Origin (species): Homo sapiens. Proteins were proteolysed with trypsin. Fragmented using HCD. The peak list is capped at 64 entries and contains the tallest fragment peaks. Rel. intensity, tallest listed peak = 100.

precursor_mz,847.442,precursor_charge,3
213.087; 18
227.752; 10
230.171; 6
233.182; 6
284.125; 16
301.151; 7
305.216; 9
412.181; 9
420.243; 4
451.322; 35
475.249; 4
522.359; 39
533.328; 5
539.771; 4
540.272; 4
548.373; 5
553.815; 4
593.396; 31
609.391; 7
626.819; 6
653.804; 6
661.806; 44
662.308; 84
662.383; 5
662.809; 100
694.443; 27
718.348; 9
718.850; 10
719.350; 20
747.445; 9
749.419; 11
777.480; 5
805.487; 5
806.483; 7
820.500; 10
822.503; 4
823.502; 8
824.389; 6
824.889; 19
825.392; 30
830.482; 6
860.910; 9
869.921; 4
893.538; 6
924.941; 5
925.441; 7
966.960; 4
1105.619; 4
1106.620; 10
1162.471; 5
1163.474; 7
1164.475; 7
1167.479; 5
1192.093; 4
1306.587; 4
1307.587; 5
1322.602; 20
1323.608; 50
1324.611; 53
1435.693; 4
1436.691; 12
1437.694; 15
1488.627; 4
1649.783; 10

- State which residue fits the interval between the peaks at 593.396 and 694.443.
  Observed 101.047, residue mass 101.048, matched to threonine (T).

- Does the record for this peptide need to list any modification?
  Yes, this peptide has a TMTpro tag on the N-terminus and a TMTpro tag on K17.

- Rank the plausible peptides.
    [TMTpro]-RTEEEEEDLPDAQTAAK[TMTpro] (prob. 99%)

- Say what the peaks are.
  451.322 y1 +K[TMTpro]; 522.359 y2 +A; 593.396 y3 +A; 694.443 y4 +T; 822.503 y5 +Q; 893.538 y6 +A; 1105.619 y8 +PD; 475.249 b5²⁺; 539.771 b6²⁺ +E; 1322.602 b8 +ED; 661.806 b8²⁺; 1435.693 b9 +L; 718.348 b9²⁺; 824.389 b11²⁺ +PD; 284.125 int(PDA); 301.151 int(AQT); 412.181 int(PDAQ); 305.216 intact tag; 540.272 b6²⁺+i; 718.850 b9²⁺+i

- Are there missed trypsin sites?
  The peptide has 1, after R1.

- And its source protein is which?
  Regulator of G-protein signaling 10 (RGS10, O43665), residues 157 to 173.